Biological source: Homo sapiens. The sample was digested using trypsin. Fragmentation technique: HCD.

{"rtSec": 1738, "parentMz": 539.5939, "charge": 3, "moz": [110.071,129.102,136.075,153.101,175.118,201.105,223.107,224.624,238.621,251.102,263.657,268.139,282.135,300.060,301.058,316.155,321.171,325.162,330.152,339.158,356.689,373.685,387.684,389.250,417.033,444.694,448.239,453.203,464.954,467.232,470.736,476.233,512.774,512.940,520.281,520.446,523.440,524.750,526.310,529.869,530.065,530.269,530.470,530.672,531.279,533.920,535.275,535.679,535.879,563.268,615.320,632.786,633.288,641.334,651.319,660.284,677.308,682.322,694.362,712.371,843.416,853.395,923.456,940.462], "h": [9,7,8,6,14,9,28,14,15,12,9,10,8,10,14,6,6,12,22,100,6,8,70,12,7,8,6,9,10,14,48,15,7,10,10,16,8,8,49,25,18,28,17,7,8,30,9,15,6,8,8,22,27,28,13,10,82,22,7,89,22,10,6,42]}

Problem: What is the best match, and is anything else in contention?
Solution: (pyro)-QRAHSNPMADHTLR
Certainty: 99%
Also possible: none

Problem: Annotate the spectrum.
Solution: 175.118 y1, 389.250 y3, 526.310 y4, 263.657 y4++, 641.334 y5, 321.171 y5++, 712.371 y6, 356.689 y6++, 843.416 y7, 940.462 y8, 470.736 y8++, 268.139 b2, 476.233 b4, 238.621 b4++, 563.268 b5, 282.135 b5++, 677.308 b6, 339.158 b6++, 387.684 b7++, 453.203 b8++, 694.362 y6-H2O, 660.284 b6-NH3, 330.152 b6-H2O++, 444.694 b8-NH3++, 448.239 a4, 535.275 a5, 533.920 precursor-NH3+++, 110.071 imm H

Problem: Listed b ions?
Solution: b2, b4, b5, b6, b7 and b8.

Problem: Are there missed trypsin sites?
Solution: 1; cleavage was missed after R2.